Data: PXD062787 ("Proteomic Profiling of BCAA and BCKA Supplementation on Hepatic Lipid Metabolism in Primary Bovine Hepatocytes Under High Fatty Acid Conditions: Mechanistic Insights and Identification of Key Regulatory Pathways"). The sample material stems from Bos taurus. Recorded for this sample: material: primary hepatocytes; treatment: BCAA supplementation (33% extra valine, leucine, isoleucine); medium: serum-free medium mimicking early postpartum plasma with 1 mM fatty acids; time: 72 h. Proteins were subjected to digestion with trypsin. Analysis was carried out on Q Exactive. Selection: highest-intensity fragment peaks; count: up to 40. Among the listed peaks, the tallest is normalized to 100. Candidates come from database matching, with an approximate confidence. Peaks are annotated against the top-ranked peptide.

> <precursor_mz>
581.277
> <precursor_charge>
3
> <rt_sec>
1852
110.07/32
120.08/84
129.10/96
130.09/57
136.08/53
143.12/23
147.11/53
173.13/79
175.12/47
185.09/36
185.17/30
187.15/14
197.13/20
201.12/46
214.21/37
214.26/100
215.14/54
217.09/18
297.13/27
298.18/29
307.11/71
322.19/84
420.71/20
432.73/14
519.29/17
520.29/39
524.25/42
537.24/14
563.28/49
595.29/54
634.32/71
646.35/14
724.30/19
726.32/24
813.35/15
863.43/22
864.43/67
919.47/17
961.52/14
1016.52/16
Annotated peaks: 175.12 y1 +R, 322.19 y2 +F, 524.25 y4 +SD, 595.29 y5 +A, 726.32 y6 +M, 813.35 y7 +S, 201.12 b2 +SL, 1016.52 b10, 420.71 b8-H2O++, 173.13 a2, 120.08 imm(F)
Candidate: SLERPTSSASMASDFR
Estimated probability: 0.90
PTMs: none | Formula: C71H116N22O27S | Monoisotopic mass: 1740.8101 Da | Backbone bonds with an ion: 7 of 15 | From protein: Sorbin and SH3 domain containing 2 (SORBS2, A0AAA9TK61) | Residues: 143-158